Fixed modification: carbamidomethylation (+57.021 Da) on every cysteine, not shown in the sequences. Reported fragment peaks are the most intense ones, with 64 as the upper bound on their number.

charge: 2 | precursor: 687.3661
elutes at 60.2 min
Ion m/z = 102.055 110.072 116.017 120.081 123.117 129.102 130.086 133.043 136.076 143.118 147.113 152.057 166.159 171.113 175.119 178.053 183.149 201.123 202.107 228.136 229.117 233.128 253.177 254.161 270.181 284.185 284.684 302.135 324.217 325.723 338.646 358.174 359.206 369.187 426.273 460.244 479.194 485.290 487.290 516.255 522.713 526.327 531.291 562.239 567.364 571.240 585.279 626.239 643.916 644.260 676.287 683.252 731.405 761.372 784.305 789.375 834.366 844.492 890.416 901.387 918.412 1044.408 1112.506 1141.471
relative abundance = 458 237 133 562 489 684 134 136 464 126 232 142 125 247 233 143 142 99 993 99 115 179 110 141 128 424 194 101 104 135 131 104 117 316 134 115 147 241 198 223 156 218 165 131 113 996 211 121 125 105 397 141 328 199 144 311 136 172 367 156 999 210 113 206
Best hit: LDTEALSLATPSR (moderate, 80%)
Neutral mass: 1372.718 Da
Peak labels: y1 (175.119) | y3 (359.206) | y4 (460.244) | y5 (531.291) | y7 (731.405) | y8 (844.492) | b2 (229.117) | a2 (201.123) | imm(E) (102.055)

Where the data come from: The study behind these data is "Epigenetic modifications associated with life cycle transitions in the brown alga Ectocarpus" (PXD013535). In terms of species, the sample is from Ectocarpus siliculosus. Conditions of this sample: strain: Ec32; material: histones from isolated nuclei; extract: acid-extracted histones, SDS-PAGE gel band, protease digest. The digest was prepared with trypsin. Instrument: Q Exactive HF-X, HCD.